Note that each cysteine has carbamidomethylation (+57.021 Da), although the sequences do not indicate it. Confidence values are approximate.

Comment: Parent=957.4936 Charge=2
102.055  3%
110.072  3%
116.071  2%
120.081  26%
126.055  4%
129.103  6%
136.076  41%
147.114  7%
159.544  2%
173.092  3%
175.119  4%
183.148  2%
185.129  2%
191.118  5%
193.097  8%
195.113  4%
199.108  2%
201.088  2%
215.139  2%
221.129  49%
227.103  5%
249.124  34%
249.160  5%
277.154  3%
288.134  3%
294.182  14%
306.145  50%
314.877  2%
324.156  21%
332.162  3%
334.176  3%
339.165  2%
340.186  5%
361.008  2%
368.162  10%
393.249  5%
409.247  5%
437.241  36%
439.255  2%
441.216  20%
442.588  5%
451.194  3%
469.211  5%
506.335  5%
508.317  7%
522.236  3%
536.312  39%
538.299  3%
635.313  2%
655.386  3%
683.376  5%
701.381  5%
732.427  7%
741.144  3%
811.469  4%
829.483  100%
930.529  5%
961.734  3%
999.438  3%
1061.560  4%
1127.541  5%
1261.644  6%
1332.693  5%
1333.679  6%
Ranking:
- TFGYIAAEMTPPELVFK, probability 0.99
Modifications: none
Chemical formula: C91H136N18O25S
Explained intensity: 85%
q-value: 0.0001
From protein: Ig-like domain-containing protein (HMPREF9195_00510, A0AA87TFS6)
Location: 296-312
Measured neutral mass: 1912.973 Da
Order not shown by the fragments: T1-F2, A7-E8, P12-E13
Annotated peaks:
147.114: y1
294.182: y2
393.249: y3
506.335: y4
732.427: y6
829.483: y7
930.529: y8
1061.560: y9
1261.644: y11
1332.693: y12
249.124: b2
306.145: b3
469.211: b4
129.103: y1-H2O
277.154: y2-NH3
811.469: y7-H2O
288.134: b3-H2O
451.194: b4-H2O
635.313: b6-H2O
221.129: a2
441.216: a4
173.092: internal AE-CO
185.129: internal IA
195.113: internal PP
199.108: internal TP
201.088: internal AE
227.103: internal PE
324.156: internal PPE
334.176: internal GYI
340.186: internal PEL
368.162: internal FGY
437.241: internal PPEL
439.255: internal PELV
536.312: internal PPELV
683.376: internal PPELVF
102.055: imm. E
120.081: imm. F
136.076: imm. Y

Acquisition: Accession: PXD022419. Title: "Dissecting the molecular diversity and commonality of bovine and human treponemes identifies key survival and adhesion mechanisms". Recorded for this sample: organism: Treponema sp. T19; material: cell pellet. Digested with trypsin. Which instrument? Q Exactive.